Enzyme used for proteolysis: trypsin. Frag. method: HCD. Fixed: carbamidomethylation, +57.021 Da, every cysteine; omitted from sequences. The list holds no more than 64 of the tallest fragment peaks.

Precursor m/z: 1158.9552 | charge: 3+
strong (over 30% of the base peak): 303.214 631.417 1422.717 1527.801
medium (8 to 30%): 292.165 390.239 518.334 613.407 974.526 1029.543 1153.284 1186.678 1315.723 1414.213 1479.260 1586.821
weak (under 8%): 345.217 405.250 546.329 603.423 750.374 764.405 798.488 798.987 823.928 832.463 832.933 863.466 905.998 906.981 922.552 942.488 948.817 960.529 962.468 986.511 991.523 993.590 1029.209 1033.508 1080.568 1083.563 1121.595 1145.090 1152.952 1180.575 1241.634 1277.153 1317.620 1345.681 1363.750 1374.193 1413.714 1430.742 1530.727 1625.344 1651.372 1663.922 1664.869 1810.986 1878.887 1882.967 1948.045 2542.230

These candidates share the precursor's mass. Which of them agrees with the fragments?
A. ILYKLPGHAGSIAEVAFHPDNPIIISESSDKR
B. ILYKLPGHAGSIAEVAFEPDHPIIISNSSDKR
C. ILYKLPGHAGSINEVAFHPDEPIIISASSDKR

Candidate C: ILYKLPGHAGSINEVAFHPDEPIIISASSDKR.

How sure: confident
Fragment matches: internal YK = 292.165 | y2+ = 303.214 | b3+ = 390.239 | internal LYK = 405.250 | b4+ = 518.334 | a5+ = 603.423 | b5-H2O+ = 613.407 | b5+ = 631.417 | y7+ = 750.374 | y14++ = 764.405 | y15-H2O++ = 823.928 | b16++ = 832.463 | y15++ = 832.933 | y8+ = 863.466 | b17++ = 905.998 | b8+ = 922.552 | b18++ = 974.526 | y18++ = 991.523 | b9+ = 993.590 | y29+++ = 1029.209 | y29+++ M+1 = 1029.543 | b20++ = 1080.568 | y30+++ = 1083.563 | b21++ = 1145.090 | precursor-H2O+++ = 1152.952 | precursor-NH3+++ = 1153.284 | y11+ = 1186.678 | y23++ = 1241.634 | y24++ = 1277.153 | y12+ = 1315.723 | y25++ = 1345.681 | y26++ = 1374.193 | y13-NH3+ = 1413.714 | y27-NH3++ = 1414.213 | y27++ = 1422.717 | y13+ = 1430.742 | y28++ = 1479.260 | y14+ = 1527.801 | b30++ = 1586.821 | b16+ = 1663.922 | y15+ = 1664.869 | b17+ = 1810.986 | y17+ = 1882.967 | b18+ = 1948.045